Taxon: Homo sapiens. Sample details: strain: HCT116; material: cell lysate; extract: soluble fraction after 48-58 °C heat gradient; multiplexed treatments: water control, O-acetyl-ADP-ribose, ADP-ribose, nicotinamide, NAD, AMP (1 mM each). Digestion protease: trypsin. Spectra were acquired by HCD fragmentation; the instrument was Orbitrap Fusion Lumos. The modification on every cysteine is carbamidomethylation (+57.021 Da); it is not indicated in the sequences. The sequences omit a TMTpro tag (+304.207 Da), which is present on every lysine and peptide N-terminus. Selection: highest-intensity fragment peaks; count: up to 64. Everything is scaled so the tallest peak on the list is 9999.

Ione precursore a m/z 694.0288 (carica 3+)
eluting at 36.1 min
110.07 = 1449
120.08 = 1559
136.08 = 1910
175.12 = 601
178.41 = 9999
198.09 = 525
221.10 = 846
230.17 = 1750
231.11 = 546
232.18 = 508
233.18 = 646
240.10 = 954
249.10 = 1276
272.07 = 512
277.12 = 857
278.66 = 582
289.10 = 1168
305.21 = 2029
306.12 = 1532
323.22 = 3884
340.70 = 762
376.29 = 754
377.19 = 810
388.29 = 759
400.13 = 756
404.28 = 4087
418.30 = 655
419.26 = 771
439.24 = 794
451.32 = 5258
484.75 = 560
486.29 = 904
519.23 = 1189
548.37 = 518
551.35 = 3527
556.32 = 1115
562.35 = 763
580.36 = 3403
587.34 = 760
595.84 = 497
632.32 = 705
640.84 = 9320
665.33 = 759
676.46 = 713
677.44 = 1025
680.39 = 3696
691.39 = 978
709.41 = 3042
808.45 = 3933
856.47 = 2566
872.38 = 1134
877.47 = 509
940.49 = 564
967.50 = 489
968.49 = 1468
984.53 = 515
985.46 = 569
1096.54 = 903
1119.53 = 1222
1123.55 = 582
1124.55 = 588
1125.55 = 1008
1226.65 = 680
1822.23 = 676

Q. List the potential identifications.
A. VFEQCQQFEEK
P(correct): 99%

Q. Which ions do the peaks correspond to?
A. 451.32 is y1+, 404.28 is b1+, 808.45 is b4+, 680.39 is b3+, 551.35 is b2+, 580.36 is y2+, 709.41 is y3+, 856.47 is y4+, 305.21 is tag ion, 120.08 is imm F, 968.49 is b5+, 691.39 is y3-H2O+, 1096.54 is b6+, 562.35 is y2-H2O+, 376.29 is a1+, 940.49 is a5+, 984.53 is y5+, 967.50 is y5-NH3+

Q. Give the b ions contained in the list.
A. b1, b2, b3, b4, b5 and b6.

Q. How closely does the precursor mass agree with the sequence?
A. Since the calculated m/z is 694.0270, the error works out to +2.6 ppm.